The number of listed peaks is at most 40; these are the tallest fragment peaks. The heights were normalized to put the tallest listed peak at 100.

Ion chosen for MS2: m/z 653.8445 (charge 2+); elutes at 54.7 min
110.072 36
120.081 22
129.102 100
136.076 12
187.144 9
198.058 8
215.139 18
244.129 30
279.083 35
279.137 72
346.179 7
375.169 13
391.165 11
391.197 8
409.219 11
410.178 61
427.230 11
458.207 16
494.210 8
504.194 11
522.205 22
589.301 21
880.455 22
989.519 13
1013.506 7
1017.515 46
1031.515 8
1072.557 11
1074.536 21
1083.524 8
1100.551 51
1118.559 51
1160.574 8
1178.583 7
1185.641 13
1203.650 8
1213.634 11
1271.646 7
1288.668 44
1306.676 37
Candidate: KFDTQLFHTIG
P(correct): 99%
Calculated monoisotopic mass: 1305.6717 Da | Matched intensity: 38% | Bonds covered: 6 of 10 | Observed mass: 1305.674 Da
Fragment matches: b9 1118.559, b9-H2O 1100.551, b8 1017.515, p 1306.676, immonium H 110.072, b7 880.455, immonium F 120.081, a8 989.519, b10-H2O 1213.634, y4-H2O 409.219, y4 427.230, y9 1031.515, y10-H2O 1160.574, b3 391.197, y10 1178.583, y9-H2O 1013.506

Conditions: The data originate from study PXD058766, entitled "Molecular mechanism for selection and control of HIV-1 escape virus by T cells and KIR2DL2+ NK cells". The study's record names Homo sapiens and Human immunodeficiency virus 1. Experimental condition: strain: CD4.221-C*12:02; material: B lymphoblastoid cells; treatment: HIV-1 NL4-3 PolV472A infection; genotype: virus Pol V472A mutant; time: 3 days post infection; extract: HLA class I peptides (W6/32 immunoprecipitation); fraction: even fraction pool. These are peptides measured without any protease digest. Run on Q Exactive HF.